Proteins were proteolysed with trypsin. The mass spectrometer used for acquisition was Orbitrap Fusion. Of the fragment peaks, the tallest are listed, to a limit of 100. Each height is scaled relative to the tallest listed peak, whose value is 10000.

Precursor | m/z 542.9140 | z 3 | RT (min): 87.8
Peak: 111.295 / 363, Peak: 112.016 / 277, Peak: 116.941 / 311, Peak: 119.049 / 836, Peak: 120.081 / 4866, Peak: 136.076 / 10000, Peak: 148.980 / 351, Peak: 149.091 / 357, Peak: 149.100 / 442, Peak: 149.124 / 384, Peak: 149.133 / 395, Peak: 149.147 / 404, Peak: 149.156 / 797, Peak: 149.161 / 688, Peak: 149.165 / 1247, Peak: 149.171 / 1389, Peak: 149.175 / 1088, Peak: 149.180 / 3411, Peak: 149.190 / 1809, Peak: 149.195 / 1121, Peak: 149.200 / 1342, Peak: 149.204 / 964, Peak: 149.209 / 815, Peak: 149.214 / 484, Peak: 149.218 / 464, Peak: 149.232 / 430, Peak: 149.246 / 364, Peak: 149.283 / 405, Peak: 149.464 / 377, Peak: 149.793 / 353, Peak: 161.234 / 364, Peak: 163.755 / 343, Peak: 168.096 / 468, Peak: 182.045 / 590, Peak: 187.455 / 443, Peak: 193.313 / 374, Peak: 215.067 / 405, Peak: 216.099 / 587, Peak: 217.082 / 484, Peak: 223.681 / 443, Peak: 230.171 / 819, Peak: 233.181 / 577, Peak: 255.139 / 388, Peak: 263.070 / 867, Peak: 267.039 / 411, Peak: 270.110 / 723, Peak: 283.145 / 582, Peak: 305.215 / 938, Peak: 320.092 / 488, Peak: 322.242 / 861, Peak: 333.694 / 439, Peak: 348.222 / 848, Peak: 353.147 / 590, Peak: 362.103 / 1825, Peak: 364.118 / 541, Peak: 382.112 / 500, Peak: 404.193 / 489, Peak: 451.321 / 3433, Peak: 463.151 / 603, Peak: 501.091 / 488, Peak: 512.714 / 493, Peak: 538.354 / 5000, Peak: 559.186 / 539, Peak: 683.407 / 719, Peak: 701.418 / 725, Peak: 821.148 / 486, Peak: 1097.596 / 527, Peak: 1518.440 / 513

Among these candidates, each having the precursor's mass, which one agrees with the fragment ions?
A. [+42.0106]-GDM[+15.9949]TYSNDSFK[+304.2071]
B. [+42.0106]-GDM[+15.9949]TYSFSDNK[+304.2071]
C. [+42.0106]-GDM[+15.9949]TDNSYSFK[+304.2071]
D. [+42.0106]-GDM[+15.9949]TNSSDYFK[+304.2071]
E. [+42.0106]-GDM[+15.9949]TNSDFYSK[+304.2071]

E.

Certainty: 99%
Assignments:
- imm F, 120.08
- imm Y, 136.08
- b(2), 215.07
- int(TN), 216.10
- int(DM[+15.9949]), 263.07
- whole tag, 305.22
- b(3), 362.10
- int(DM[+15.9949]T), 364.12
- y(1), 451.32
- b(4), 463.15
- y(2), 538.35
- b(5)-H2O, 559.19
- y(3)-H2O, 683.41
- y(3), 701.42